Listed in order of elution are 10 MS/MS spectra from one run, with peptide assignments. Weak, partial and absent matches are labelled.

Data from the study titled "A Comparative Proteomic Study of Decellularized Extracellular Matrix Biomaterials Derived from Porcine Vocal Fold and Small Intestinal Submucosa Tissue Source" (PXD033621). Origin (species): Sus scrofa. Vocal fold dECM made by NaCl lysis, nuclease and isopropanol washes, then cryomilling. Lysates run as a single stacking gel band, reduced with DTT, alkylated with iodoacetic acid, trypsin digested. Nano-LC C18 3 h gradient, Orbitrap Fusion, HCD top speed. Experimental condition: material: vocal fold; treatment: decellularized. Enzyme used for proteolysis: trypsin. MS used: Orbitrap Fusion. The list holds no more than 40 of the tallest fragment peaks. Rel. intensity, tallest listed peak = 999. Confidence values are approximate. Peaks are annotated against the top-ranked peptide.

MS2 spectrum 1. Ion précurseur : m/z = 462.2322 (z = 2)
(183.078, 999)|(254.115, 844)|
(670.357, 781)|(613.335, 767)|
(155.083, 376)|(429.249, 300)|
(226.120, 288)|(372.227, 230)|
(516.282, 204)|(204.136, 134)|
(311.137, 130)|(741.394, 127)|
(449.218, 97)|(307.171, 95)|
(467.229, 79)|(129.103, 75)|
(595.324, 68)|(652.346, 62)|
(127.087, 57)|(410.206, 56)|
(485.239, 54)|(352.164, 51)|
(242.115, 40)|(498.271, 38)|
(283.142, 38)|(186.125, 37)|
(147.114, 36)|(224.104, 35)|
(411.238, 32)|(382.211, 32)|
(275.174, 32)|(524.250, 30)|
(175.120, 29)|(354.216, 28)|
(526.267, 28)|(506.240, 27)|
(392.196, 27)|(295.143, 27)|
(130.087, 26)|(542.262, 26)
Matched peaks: y1 = 147.114 | y2 = 204.136 | y3 = 275.174 | y4 = 372.227 | y5 = 429.249 | y6 = 516.282 | y7 = 613.335 | y7 2+ = 307.171 | y8 = 670.357 | y9 = 741.394 | b2 = 183.078 | b3 = 254.115 | b4 = 311.137 | y1-H2O = 129.103 | y1-NH3 = 130.087 | y2-H2O = 186.125 | y4-H2O = 354.216 | y6-H2O = 498.271 | y7-H2O = 595.324 | y8-H2O = 652.346 | a2 = 155.083 | a3 = 226.120 | a4 = 283.142 | internal-GPS-H2O = 224.104 | internal-GPS = 242.115 | internal-PAGPS = 410.206 | internal-PAGPSG = 467.229
Rank 1: [+27.9949]-GPAGPSGPAGK
Reliability: highly likely, 90%

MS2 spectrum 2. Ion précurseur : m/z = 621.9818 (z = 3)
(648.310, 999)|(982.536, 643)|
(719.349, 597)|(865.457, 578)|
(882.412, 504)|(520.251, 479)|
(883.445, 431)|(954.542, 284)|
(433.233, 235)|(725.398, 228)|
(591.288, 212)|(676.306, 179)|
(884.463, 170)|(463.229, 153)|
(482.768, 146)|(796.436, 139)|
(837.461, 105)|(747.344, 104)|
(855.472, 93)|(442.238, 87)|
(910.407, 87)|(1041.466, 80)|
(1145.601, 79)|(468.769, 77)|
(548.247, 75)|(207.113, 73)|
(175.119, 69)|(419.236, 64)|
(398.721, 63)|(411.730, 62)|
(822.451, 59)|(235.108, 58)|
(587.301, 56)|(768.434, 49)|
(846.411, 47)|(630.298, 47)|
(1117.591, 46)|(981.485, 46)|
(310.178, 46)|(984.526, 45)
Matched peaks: y1 = 175.119 | y5 = 463.229 | y6 = 520.251 | y7 = 591.288 | y8 = 648.310 | y9 = 719.349 | y10 = 882.412 | y11 = 981.485 | b7 = 725.398 | b8 = 796.436 | b8 2+ = 398.721 | b9 2+ = 442.238 | b10 = 982.536 | b11 = 1145.601 | y8-H2O = 630.298 | b9-H2O = 865.457 | b9-H2O 2+ = 433.233 | b10-H2O 2+ = 482.768 | a10 = 954.542 | internal-YA-CO = 207.113 | internal-YA = 235.108
Rank 1: [+27.9949]-VRPVSSAASVYAGAGGSGSR
Reliability: about even, 50%
Also possible: VRPVS[+27.9949]SAASVYAGAGGSGSR (less likely, 20%); VRPVSS[+27.9949]AASVYAGAGGSGSR (less likely, 20%)

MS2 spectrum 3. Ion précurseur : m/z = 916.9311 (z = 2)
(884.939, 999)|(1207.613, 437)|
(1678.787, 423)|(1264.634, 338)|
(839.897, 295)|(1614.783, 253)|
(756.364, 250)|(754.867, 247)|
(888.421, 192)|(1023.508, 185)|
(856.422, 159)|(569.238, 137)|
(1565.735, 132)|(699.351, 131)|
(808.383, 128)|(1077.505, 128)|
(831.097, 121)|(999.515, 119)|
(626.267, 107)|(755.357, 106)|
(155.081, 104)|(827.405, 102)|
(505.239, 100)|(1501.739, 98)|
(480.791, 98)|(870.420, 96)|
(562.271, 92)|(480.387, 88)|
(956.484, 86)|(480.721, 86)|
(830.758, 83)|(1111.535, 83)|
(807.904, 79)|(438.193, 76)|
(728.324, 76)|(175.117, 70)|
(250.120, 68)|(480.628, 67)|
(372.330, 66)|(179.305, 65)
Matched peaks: y1 = 175.117 | y5 = 505.239 | y7 = 699.351 | y8 = 756.364 | y9 = 827.405 | y13 = 1207.613 | y14 = 1264.634 | y16 2+ = 754.867 | y17 = 1565.735 | y18 = 1678.787 | y18 2+ = 839.897 | y19 2+ = 888.421 | b2 = 155.081 | b6 = 569.238 | b7 = 626.267 | b12 = 1077.505 | y17-CH4SO = 1501.739 | y18-CH4SO = 1614.783 | y19-CH4SO 2+ = 856.422 | b3-H2O = 250.120 | precursor-CH4SO 2+ = 884.939
Rank 1: GPP[+15.9949]GPM[+15.9949]GPP[+15.9949]GLAGPPGESGR
Reliability: less likely, 35%
Also possible: GPP[+15.9949]GP[+15.9949]MGPP[+15.9949]GLAGPPGESGR (less likely, 35%)

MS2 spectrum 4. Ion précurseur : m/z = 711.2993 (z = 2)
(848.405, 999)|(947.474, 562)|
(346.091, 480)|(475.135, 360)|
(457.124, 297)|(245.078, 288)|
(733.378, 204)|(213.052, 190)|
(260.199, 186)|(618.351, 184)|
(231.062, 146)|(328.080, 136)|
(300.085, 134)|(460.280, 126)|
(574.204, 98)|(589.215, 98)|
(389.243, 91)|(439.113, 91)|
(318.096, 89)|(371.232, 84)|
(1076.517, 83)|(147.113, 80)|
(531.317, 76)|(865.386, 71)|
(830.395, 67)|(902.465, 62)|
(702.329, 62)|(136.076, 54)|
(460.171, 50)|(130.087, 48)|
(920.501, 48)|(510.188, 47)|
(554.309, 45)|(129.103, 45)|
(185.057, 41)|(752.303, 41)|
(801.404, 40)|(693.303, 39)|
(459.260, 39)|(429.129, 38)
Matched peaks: y1 = 147.113 | y2 = 260.199 | y3 = 389.243 | y4 = 460.280 | y5 = 531.317 | y6 = 618.351 | y7 = 733.378 | y8 = 848.405 | y9 = 947.474 | y10 = 1076.517 | b2 = 231.062 | b3 = 346.091 | b4 = 475.135 | b5 = 574.204 | y1-H2O = 129.103 | y1-NH3 = 130.087 | y3-H2O = 371.232 | y8-H2O = 830.395 | b2-H2O = 213.052 | b3-H2O = 328.080 | b4-H2O = 457.124 | a3 = 318.096 | internal-DE = 245.078
Rank 1: [+27.9949]-SDDEVDDSAAELK
Reliability: more likely than not, 75%
Also possible: S[+27.9949]DDEVDDSAAELK (less likely, 15%)

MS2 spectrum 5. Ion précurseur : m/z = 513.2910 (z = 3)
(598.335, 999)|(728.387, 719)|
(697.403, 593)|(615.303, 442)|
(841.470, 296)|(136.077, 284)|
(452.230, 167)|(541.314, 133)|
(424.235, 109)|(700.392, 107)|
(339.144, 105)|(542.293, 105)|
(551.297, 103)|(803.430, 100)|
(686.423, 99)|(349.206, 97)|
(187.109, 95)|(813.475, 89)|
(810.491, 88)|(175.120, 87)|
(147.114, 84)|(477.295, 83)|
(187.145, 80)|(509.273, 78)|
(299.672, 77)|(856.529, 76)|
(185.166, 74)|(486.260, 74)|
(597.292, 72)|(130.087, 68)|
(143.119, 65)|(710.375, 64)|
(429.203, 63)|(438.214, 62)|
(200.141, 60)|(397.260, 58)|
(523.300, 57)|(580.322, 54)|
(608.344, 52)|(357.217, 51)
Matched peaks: y1 = 147.114 | y3 = 397.260 | y5 = 541.314 | y6 = 598.335 | y6 2+ = 299.672 | y7 = 697.403 | y7 2+ = 349.206 | y8 = 810.491 | b3 = 357.217 | b4 = 486.260 | b5 = 615.303 | b6 = 728.387 | b7 = 841.470 | y1-NH3 = 130.087 | y5-H2O = 523.300 | y6-H2O = 580.322 | b5-H2O = 597.292 | b6-H2O = 710.375 | a6 = 700.392 | a7 = 813.475 | internal-GGSH = 339.144 | internal-GLEE = 429.203
Rank 1: K[+58.0055]GLEELLVGGSHLK
Reliability: more likely than not, 75%

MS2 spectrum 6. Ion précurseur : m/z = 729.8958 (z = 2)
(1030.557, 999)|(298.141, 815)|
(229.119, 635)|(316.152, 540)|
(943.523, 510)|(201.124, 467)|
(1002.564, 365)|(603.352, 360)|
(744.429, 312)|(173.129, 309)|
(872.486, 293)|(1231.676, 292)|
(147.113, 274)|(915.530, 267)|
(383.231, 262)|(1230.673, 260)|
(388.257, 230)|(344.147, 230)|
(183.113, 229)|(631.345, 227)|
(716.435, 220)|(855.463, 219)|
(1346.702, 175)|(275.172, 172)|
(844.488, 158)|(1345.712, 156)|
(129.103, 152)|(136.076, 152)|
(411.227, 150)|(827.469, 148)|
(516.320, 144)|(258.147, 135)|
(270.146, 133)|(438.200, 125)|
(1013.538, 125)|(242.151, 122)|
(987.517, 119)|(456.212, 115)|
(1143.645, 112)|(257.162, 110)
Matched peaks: y1 = 147.113 | y2 = 275.172 | y3 = 388.257 | y4 = 516.320 | y5 = 631.345 | y6 = 744.429 | y7 = 872.486 | y8 = 943.523 | y9 = 1030.557 | y10 = 1143.645 | y11 = 1230.673 | y12 = 1345.712 | b2 = 229.119 | b3 = 316.152 | y1-H2O = 129.103 | y2-H2O = 257.162 | y2-NH3 = 258.147 | y7-NH3 = 855.463 | y9-NH3 = 1013.538 | b3-H2O = 298.141 | b4-H2O = 411.227 | a2 = 201.124 | internal-QL = 242.151 | y11 isotope = 1231.676
Rank 1: IDSLSAQLS[+27.9949]QLQK
Reliability: about even, 50%
Also possible: IDSLS[+27.9949]AQLSQLQK (less likely, 30%)

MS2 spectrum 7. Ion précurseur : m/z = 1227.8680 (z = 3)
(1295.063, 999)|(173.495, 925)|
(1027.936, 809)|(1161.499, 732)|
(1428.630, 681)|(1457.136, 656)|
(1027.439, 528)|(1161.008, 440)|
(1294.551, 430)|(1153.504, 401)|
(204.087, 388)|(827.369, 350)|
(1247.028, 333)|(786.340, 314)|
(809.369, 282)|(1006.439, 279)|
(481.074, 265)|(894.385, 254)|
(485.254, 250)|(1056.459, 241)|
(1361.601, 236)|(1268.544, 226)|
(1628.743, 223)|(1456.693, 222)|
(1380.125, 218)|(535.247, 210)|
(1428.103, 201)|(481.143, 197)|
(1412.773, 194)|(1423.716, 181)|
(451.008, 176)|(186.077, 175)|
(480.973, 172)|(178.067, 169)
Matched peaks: y3 = 485.254 | y6 = 786.340 | y8 = 1006.439 | y9 = 1153.504 | y10 = 1268.544 | y19 2+ = 1027.439 | y22 2+ = 1161.008 | y25 2+ = 1294.551 | y28 2+ = 1428.103 | b10 = 827.369 | b16 = 1361.601 | b19 = 1628.743 | b10-H2O = 809.369 | y19 2+ isotope = 1027.936 | y25 2+ isotope = 1295.063
Rank 1: GSQGSQGPAGP[+15.9949]PGPP[+15.9949]GP[+15.9949]PGP[+15.9949]PGPSGGGYDFGYEGDFYR
Reliability: less likely, 5%
Also possible: GSQGSQGPAGPP[+15.9949]GP[+15.9949]PGP[+15.9949]PGP[+15.9949]PGPSGGGYDFGYEGDFYR (less likely, 5%); GSQGSQGPAGP[+15.9949]PGP[+15.9949]PGPP[+15.9949]GP[+15.9949]PGPSGGGYDFGYEGDFYR (less likely, 5%); GSQGSQGPAGP[+15.9949]PGP[+15.9949]PGP[+15.9949]PGPP[+15.9949]GPSGGGYDFGYEGDFYR (less likely, 5%)

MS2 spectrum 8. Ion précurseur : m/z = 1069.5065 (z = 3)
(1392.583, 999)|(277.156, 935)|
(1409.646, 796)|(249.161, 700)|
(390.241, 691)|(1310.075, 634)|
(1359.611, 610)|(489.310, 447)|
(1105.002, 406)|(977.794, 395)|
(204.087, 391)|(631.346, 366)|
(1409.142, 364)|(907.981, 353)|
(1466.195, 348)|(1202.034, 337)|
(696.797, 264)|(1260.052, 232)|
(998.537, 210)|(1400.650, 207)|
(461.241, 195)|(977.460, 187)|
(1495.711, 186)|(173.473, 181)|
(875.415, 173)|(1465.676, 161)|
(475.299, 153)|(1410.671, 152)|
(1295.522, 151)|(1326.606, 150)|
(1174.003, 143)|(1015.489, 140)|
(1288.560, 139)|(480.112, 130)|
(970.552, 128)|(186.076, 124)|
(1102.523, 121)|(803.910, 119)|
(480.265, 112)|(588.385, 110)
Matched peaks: no ion series assigned
Rank 1: unknown

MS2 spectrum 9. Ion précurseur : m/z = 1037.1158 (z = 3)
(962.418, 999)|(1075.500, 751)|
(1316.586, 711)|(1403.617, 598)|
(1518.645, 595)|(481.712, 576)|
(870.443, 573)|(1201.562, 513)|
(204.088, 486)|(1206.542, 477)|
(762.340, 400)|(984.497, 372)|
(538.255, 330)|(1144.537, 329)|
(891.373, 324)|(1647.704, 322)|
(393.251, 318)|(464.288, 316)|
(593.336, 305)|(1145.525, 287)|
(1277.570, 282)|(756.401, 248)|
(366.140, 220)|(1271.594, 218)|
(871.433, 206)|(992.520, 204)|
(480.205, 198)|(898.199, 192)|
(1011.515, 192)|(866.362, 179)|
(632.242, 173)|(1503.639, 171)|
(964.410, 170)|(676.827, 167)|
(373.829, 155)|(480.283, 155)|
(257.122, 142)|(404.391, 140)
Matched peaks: y3 = 393.251 | y4 = 464.288 | y5 = 593.336 | y6 = 756.401 | y7 = 870.443 | y9 = 1144.537 | y10 = 1201.562 | y11 = 1316.586 | y12 = 1403.617 | y13 = 1518.645 | y14 = 1647.704 | b6 = 762.340 | b7 = 891.373 | b8 = 962.418 | b8 2+ = 481.712 | b9 = 1075.500 | b9 2+ = 538.255 | b10 = 1206.542 | b11 = 1277.570
Rank 1: M[+15.9949]KEEEVEALMAGQEDSN[+0.9840]GC[+58.0055]INYEAFVK
Reliability: almost certain, 98%

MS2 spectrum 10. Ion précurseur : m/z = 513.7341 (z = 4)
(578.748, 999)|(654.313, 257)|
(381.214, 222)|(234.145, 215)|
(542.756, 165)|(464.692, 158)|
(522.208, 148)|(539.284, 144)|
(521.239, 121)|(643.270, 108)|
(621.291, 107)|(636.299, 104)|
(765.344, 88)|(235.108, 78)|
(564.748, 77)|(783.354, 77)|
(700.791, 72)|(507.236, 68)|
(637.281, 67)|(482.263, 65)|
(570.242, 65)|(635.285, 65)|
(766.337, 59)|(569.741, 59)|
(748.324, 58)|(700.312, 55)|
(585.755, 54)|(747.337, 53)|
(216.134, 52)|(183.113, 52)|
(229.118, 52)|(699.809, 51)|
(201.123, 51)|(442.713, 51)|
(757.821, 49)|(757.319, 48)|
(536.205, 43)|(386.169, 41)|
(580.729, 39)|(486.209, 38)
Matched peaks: y2 = 234.145 | y3 = 381.214 | y4 = 482.263 | y5 = 539.284 | y6 = 654.313 | y7 = 783.354 | b2 = 229.118 | y2-H2O = 216.134 | y6-H2O = 636.299 | y6-NH3 = 637.281 | y7-H2O = 765.344 | y10-H2O 2+ = 580.729 | a2 = 201.123
Rank 1: LDFTGNLIEDIEDGTFSK with a calcium ion in place of two protons (+37.947 Da) (unlocalised)
Reliability: about even, 40%